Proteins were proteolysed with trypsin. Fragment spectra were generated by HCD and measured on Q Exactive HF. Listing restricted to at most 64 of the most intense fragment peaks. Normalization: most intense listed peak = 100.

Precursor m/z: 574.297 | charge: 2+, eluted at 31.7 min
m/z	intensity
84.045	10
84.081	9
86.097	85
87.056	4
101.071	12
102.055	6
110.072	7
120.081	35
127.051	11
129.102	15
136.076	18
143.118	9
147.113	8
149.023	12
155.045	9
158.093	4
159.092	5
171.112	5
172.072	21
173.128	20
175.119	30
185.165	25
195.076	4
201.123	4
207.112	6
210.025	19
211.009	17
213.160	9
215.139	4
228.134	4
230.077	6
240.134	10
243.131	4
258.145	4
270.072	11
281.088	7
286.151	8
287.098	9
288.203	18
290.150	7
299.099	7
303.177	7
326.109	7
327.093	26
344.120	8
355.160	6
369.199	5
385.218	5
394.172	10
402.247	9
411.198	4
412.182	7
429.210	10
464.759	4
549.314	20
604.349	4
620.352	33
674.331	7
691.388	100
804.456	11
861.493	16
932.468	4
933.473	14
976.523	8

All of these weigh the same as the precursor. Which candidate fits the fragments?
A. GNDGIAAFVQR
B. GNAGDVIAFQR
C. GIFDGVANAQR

Answer: A

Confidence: 99%
Assigned peaks: 175.12 [y1]; 303.18 [y2]; 402.25 [y3]; 549.31 [y4]; 620.35 [y5]; 691.39 [y6]; 861.49 [y8]; 976.52 [y9]; 172.07 [b2]; 287.10 [b3]; 344.12 [b4]; 158.09 [y1-NH3]; 286.15 [y2-NH3]; 385.22 [y3-NH3]; 155.05 [b2-NH3]; 270.07 [b3-NH3]; 326.11 [b4-H2O]; 327.09 [b4-NH3]; 143.12 [int. GI-CO]; 171.11 [int. GI]; 228.13 [int. VQ]; 230.08 [int. ND]; 290.15 [int. AAF]; 84.05 [imm(Q-NH3)]; 86.10 [imm(L/I)]; 87.06 [imm(N)]; 101.07 [imm(Q)]; 120.08 [imm(F)]